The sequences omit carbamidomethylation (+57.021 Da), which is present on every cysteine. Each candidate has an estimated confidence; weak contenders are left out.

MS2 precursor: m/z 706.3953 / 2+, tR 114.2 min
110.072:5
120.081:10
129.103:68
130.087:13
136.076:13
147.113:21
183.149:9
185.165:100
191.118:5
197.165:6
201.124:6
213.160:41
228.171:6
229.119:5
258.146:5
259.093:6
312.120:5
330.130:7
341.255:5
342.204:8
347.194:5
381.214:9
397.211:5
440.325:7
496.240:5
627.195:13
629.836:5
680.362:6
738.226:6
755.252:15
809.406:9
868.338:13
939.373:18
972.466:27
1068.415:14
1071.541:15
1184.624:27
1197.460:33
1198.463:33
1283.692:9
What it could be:
- KVLVYEALDYAK (almost certain, 99%)
PTMs: none; Precursor mass error: +0.1 ppm; Cleavages seen: 9 of 11; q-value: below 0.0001; Taxon: Mus musculus; Observed mass: 1410.776 Da
What each peak is: y1-H2O (129.103) | y8 (972.466) | y10 (1184.624) | y1 (147.113) | y9 (1071.541) | y1-NH3 (130.087) | imm(Y) (136.076) | y3 (381.214) | y7 (809.406) | y11 (1283.692) | b4 (440.325) | b2 (228.171) | y2-NH3 (201.124) | y6 (680.362) | b3 (341.255) | y4 (496.240)

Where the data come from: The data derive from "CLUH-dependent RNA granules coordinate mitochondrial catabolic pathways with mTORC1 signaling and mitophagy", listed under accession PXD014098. Sampled organism(s): Mus musculus. The sample: material: primary hepatocytes; genotype: liver-specific Cluh knockout. enzyme=trypsin. Fragmentation was carried out by HCD, with Q Exactive as the instrument.